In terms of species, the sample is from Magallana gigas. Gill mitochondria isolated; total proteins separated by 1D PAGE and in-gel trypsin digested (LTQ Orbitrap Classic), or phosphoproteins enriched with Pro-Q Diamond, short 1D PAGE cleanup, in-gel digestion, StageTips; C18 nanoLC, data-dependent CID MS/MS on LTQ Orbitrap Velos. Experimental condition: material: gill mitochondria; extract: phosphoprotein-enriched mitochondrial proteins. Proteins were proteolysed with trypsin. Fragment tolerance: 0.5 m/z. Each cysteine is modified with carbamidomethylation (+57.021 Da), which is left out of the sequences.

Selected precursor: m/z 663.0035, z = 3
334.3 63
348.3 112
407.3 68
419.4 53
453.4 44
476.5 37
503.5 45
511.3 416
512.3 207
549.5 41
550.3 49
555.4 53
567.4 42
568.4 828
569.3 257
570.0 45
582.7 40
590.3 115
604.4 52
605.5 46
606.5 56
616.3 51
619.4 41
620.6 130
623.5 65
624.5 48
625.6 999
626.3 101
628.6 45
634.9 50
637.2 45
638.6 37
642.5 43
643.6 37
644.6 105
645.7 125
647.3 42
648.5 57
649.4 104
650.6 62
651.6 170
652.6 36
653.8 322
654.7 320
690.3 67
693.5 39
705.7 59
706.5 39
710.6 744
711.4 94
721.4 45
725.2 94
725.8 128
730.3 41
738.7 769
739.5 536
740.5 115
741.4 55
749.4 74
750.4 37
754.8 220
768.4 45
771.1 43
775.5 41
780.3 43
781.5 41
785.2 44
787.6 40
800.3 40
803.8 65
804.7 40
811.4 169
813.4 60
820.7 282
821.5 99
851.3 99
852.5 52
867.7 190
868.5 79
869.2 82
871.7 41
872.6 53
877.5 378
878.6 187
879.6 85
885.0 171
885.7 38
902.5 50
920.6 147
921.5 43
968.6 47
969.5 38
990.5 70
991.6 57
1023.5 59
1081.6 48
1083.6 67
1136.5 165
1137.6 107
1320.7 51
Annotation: y3 +NSK (348.3); y4 +Y (511.3); y5 +G (568.4); y8 +LAV (851.3); y12²⁺ (604.4); b8 (649.4); b9 +M (780.3); b12 +TAA (1023.5); b13 +L (1136.5); b14²⁺ +L (625.6); b15 +A (1320.7); b16²⁺ +V (710.6); b18²⁺ +GY (820.7); b18-H2O²⁺ (811.4); y7 or b17²⁺ (738.7); y5 isotope (569.3); b13 isotope (1137.6)
Interpretation: YAGASAGAMTAALLAVGYNSK
Confidence: 0.99
Mods: none | Chemical formula: C87H139N23O28S | Theoretical neutral mass: 1985.9881 Da | Mass error: +0.3 ppm | Intensity explained: 43% | Backbone bonds with an ion: 9 of 20 | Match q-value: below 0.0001 | Neutral mass: 1985.989 Da | Residues the ladder does not order: Y1-A8, T10-A12, N19-K21